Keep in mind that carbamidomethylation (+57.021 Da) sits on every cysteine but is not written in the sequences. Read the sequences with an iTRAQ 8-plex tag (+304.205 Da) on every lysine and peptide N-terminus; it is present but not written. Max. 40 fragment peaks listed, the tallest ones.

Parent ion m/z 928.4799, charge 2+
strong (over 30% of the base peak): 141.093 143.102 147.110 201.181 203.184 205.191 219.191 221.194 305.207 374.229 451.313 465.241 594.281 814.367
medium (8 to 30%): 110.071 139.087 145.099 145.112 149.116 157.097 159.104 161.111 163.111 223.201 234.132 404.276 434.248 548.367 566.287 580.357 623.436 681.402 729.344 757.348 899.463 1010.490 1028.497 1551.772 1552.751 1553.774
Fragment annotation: 451.31 y1; 594.28 b2; 814.37 b4; 465.24 b1; 757.35 b3; 1010.49 b6-18; 566.29 a2; 681.40 y3; 729.34 a3; 1028.50 b6; 580.36 y2
Peptide call: CEYGLTFTEK (confidence 0.99)
PTMs: only the fixed ones
Calculated mass: 1854.9647 Da
Precursor mass error: -10.5 ppm
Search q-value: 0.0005
Observed mass: 1854.945 Da

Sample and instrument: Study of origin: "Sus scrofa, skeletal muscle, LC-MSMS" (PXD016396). The sample originates from Sus scrofa domesticus. Weaned piglets were fed a control diet (1.31% lysine), a lysine-deficient diet (0.83%), or a lysine-deficient diet followed by rescue with the control level, to test whether satellite cells and the mTORC1 pathway mediate lysine-driven muscle growth. Longissimus dorsi muscle from day 28 was analysed by 8-plex iTRAQ proteomics, with the three diet groups multiplexed in each run. Sample details: run type: fraction series; strain: Duroc x Landrace x Large White crossbred; material: longissimus dorsi skeletal muscle; multiplexed diets: control (1.31% lysine), lysine deficiency (0.83% lysine), lysine rescue, pooled reference; fraction: 12. Proteolysis: trypsin. Instrument and fragmentation method: Orbitrap Fusion, HCD.